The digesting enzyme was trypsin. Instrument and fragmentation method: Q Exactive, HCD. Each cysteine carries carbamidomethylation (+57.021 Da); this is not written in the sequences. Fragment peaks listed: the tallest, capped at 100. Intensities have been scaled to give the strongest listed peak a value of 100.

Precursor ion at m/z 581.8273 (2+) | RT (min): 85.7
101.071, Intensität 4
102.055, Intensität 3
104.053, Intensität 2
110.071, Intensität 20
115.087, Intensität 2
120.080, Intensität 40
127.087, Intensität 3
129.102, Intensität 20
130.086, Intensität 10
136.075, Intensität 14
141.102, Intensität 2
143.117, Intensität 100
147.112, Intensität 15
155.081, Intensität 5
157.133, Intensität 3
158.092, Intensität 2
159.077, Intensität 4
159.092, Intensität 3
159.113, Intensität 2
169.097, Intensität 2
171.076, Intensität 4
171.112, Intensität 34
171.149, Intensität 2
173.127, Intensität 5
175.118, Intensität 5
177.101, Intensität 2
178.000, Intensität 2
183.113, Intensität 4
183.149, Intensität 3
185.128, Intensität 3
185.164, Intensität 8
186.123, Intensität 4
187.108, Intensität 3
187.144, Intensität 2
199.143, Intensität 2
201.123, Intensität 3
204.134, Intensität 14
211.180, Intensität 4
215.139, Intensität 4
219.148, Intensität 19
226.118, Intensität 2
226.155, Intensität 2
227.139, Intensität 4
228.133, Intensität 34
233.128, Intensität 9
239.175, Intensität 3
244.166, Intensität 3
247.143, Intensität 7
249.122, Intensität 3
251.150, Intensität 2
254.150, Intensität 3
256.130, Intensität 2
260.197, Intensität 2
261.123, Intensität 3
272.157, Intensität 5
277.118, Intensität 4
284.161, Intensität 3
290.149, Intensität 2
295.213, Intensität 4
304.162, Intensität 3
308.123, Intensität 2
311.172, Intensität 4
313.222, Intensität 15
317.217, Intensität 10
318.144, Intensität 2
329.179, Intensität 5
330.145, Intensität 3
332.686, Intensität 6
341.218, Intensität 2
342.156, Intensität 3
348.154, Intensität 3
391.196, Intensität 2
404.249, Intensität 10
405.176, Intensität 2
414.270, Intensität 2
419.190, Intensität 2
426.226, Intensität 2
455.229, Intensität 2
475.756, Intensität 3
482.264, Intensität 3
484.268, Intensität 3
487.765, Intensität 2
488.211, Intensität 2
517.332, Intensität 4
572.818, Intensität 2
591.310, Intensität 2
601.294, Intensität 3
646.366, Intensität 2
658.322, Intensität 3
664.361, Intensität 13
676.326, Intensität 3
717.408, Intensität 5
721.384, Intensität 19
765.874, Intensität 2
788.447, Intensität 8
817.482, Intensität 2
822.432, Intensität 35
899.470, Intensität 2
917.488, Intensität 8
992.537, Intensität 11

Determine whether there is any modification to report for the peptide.
Negative.

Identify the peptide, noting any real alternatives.
GLGITGPYSLGK
Certainty: 0.99

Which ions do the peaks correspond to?
147.112 is y1, 204.134 is y2, 317.217 is y3, 404.249 is y4, 664.361 is y6, 332.686 is y6 2+, 721.384 is y7, 822.432 is y8, 992.537 is y10, 171.112 is b2, 228.133 is b3, 341.218 is b4, 129.102 is y1-H2O, 130.086 is y1-NH3, 186.123 is y2-H2O, 187.108 is y2-NH3, 487.765 is y10-H2O 2+, 143.117 is a2, 313.222 is a4, 572.818 is precursor-H2O 2+, 127.087 is internal-GP-CO, 155.081 is internal-GP, 159.077 is internal-TG, 173.127 is internal-SL-CO, 183.113 is internal-SL-H2O, 187.144 is internal-IT-CO, 201.123 is internal-SL, 215.139 is internal-IT, 233.128 is internal-PY-CO, 254.150 is internal-GIT-H2O, 256.130 is internal-TGP, 261.123 is internal-PY, 272.157 is internal-GIT, 318.144 is internal-GPY, 329.179 is internal-GITG, 330.145 is internal-PYS-H2O, 348.154 is internal-PYS, 405.176 is internal-GPYS, 419.190 is internal-TGPY, 136.075 is Y immonium

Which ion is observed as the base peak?
m/z 143.117 is identified as a2, representing the first 2 residues (GL), charge 1+, minus CO.

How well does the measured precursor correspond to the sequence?
m/z (calc) = 581.8270; error = +0.6 ppm.